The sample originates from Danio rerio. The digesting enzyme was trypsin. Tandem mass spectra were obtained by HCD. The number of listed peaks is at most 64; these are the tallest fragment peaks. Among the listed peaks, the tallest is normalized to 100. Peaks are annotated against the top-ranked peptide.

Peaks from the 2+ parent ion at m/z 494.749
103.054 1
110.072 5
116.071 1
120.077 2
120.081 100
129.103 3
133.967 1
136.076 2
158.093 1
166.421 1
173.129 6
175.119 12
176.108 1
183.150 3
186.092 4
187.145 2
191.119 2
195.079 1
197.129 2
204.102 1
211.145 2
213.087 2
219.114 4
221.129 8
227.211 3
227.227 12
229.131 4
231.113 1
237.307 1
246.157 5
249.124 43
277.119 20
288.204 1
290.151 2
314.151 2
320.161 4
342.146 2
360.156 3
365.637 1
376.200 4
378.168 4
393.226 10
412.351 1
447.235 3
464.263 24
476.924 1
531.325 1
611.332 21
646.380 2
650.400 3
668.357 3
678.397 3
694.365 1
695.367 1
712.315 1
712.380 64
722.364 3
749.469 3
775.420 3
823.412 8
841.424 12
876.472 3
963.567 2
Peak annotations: 175.119 is y1 +R, 246.157 is y2 +A, 393.226 is y3 +F, 464.263 is y4 +A, 611.332 is y5 +F, 712.380 is y6 +T, 841.424 is y7 +E, 277.119 is b2 +FE, 378.168 is b3 +T, 158.093 is y1-NH3, 229.131 is y2-NH3, 376.200 is y3-NH3, 447.235 is y4-NH3, 694.365 is y6-H2O, 823.412 is y7-H2O, 360.156 is b3-H2O, 249.124 is a2, 191.119 is internal FA-CO, 219.114 is internal FA, 290.151 is internal AFA, 320.161 is internal TFA, 120.081 is immonium F
Likeliest peptide: FETFAFAR
Est. probability: 0.99
Monoisotopic mass: 987.4814 Da; Matched intensity: 78%; Bond coverage: 7 of 7; Protein: Vitellogenin 2 (vtg2, Q1MTC4); Neutral mass: 987.483 Da; Order taken from the database: none